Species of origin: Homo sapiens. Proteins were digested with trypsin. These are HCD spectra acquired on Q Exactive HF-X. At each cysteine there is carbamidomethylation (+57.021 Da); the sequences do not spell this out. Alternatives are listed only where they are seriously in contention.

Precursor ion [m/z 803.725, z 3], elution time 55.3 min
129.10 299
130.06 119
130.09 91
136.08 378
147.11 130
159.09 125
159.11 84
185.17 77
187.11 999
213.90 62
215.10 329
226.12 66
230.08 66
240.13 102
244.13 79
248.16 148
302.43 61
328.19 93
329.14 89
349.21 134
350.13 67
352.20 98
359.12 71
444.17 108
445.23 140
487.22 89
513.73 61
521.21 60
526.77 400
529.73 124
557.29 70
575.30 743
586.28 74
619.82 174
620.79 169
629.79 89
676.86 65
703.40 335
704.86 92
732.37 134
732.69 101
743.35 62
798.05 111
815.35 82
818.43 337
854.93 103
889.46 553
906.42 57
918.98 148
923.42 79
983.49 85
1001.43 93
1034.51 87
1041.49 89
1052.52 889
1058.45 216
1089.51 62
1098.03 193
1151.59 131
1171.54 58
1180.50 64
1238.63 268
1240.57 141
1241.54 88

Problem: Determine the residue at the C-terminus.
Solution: K = lysine.

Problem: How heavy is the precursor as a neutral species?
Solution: 2408.153 Da, i.e. (m/z − 1.00728) × 3.

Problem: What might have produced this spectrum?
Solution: DVNDEKNWGLSVYADKPETTK, probability 0.99

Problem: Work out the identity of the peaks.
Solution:
mz,ion
129.10,y1-H2O
130.09,y1-NH3
136.08,immonium Y
147.11,y1
159.09,immonium W
187.11,a2
215.10,b2
230.08,int(ND)
244.13,int(DK)
248.16,y2
329.14,b3
349.21,y3
350.13,int(YAD)
352.20,y6++
359.12,int(NDE)
444.17,b4
445.23,y8++
487.22,int(NDEK)
521.21,b9-NH3++
526.77,y9++
529.73,b9++
557.29,y5-H2O
575.30,y5
586.28,b10++
619.82,y11++
620.79,b11-H2O++
629.79,b11++
703.40,y6
704.86,y13++
798.05,precursor-NH3+++
815.35,b7
818.43,y7
854.93,y15++
889.46,y8
918.98,y16++
983.49,y17++
1001.43,b8
1034.51,y9-H2O
1052.52,y9
1058.45,b9
1089.51,y19-NH3++
1098.03,y19++
1151.59,y10
1171.54,b10
1238.63,y11
1240.57,b11-H2O
1241.54,b11-NH3

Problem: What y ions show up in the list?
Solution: y1, y2, y3, y5, y6, y7, y8, y9, y10, y11, y13, y15, y16, y17 and y19.

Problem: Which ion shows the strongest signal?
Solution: The annotation at m/z 187.11 is a2, which stands for the first 2 residues (DV), charge 1+, minus CO.